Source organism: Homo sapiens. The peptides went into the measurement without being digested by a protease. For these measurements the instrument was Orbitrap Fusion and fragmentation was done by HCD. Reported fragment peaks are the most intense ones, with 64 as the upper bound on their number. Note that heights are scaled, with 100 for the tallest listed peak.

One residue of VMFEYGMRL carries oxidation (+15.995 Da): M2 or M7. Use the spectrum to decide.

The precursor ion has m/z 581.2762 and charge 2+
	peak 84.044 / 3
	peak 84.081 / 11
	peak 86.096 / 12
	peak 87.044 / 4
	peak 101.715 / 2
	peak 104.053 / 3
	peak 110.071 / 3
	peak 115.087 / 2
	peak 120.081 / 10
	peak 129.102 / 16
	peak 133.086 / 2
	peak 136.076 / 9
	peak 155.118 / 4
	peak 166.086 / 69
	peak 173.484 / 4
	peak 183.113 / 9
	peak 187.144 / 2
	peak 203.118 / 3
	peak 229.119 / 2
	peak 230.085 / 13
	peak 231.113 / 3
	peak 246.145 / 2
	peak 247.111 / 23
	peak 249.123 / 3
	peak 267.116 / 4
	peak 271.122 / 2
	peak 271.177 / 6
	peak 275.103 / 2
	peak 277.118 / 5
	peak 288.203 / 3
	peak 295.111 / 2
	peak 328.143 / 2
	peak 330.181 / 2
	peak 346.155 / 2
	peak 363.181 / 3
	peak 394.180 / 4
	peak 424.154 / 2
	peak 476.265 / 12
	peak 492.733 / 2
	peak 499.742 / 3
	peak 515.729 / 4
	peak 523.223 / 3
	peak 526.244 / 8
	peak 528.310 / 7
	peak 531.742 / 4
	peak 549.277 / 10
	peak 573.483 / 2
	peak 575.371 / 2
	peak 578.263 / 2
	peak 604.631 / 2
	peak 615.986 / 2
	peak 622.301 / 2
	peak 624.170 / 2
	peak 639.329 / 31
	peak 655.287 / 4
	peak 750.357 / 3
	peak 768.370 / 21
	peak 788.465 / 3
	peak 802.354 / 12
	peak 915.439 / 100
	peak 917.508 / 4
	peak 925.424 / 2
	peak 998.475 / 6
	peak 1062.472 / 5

The site is M2: VM[Oxidation]FEYGMRL. Ion(s) b2 at 247.111, y5 at 639.329 and y7 at 915.439: match for M2, no match for M7.

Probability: 99%
Fragment ions: 288.203 = y2 | 476.265 = y4 | 639.329 = y5 | 768.370 = y6 | 915.439 = y7 | 1062.472 = y8 | 531.742 = y8++ | 247.111 = b2 | 394.180 = b3 | 523.223 = b4 | 515.729 = b8++ | 271.177 = y2-NH3 | 622.301 = y5-NH3 | 750.357 = y6-H2O | 998.475 = y8-CH4SO | 499.742 = y8-CH4SO++ | 183.113 = b2-CH4SO | 330.181 = b3-CH4SO | 549.277 = parent-CH4SO++ | 249.123 = int. FE-CO | 267.116 = int. M[Oxidation]F-CO | 277.118 = int. FE | 295.111 = int. M[Oxidation]F | 424.154 = int. M[Oxidation]FE | 84.044 = imm(E-H2O) | 86.096 = imm(L/I) | 104.053 = imm(M) | 120.081 = imm(F) | 136.076 = imm(Y)